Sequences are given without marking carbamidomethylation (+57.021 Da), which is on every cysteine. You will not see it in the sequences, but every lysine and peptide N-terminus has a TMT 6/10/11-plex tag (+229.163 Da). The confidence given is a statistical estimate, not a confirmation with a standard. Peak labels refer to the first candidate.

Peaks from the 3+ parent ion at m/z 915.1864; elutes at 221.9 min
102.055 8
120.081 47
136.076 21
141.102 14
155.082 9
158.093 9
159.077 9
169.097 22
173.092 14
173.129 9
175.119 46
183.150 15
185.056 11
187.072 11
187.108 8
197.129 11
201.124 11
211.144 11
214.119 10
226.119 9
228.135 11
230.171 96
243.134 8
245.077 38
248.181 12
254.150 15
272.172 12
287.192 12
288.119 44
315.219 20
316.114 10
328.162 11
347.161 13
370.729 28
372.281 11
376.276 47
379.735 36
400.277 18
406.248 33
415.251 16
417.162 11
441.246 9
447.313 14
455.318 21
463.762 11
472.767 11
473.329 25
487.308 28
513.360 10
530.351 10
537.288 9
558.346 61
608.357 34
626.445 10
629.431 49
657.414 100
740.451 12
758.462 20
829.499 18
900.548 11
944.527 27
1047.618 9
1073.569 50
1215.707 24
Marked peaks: [(175.119, "y1 +R"), (272.172, "y2 +P"), (629.431, "y3 +K"), (315.219, "y3^2"), (900.548, "y6 +GVD"), (1047.618, "y7 +F"), (1215.707, "y9 +PA"), (608.357, "y9^2"), (287.192, "b1 +G"), (400.277, "b2 +L"), (487.308, "b3 +S"), (558.346, "b4 +A"), (657.414, "b5 +V"), (758.462, "b6 +T"), (829.499, "b7 +A"), (944.527, "b8 +D"), (1073.569, "b9 +E"), (158.093, "y1-NH3"), (740.451, "b6-H2O"), (372.281, "a2"), (530.351, "a4"), (141.102, "int AP-CO"), (155.082, "int TA-H2O"), (159.077, "int SA"), (169.097, "int AP"), (173.092, "int TA"), (173.129, "int LS-CO"), (187.072, "int AD"), (201.124, "int LS"), (243.134, "int EI"), (245.077, "int DE"), (288.119, "int TAD"), (316.114, "int ADE"), (417.162, "int TADE"), (455.318, "int KP"), (102.055, "Imm-E"), (120.081, "Imm-F"), (230.171, "tag ion")]
Shortlist:
1. GLSAVTADEIASLAPAFGVDKPR 99%
PTMs: only the fixed ones
Calculated monoisotopic mass: 2742.5322 Da
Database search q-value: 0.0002

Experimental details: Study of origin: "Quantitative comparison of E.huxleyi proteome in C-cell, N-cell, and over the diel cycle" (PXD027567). Species of origin: Emiliania huxleyi. Digestion of the proteins employed trypsin. Mass spectrometer Q Exactive HF, fragmentation HCD.